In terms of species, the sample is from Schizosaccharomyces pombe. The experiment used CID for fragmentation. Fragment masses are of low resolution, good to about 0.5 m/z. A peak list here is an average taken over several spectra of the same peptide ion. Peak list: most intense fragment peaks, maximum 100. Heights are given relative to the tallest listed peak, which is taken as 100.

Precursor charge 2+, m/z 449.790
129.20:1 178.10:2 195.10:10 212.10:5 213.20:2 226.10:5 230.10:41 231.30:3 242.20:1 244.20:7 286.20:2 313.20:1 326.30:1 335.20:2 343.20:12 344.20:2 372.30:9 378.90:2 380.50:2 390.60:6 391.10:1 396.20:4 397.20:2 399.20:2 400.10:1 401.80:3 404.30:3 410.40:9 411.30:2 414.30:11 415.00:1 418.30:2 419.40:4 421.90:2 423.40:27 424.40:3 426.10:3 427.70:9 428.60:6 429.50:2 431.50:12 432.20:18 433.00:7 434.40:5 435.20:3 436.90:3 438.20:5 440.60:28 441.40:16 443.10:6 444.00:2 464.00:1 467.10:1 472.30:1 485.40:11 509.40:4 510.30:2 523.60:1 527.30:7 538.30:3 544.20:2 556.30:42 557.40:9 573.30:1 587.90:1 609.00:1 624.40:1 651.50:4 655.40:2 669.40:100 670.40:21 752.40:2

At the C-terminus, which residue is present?
That is lysine (K).

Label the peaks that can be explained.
{"y2": 244.20, "y3": 372.30, "y4": 485.40, "y5": 556.30, "y6": 669.40, "y6++": 335.20, "b2": 230.10, "b3": 343.20, "b4": 414.30, "b5": 527.30, "b6": 655.40, "y2-H2O": 226.10, "y6-H2O": 651.50, "b2-H2O": 212.10, "b4-H2O": 396.20, "b5-H2O": 509.40, "precursor-H2O++": 440.60, "y5 13C": 557.40, "y6 13C": 670.40}

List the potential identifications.
TQLALKPK
Conf.: high, 99%

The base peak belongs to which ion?
That peak, m/z 669.40, is y6: the last 6 residues (LALKPK), charge 1+.

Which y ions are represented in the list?
y2, y3, y4, y5 and y6.

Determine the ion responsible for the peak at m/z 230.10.
m/z 230.10: b2, the first 2 residues (TQ), charge 1+.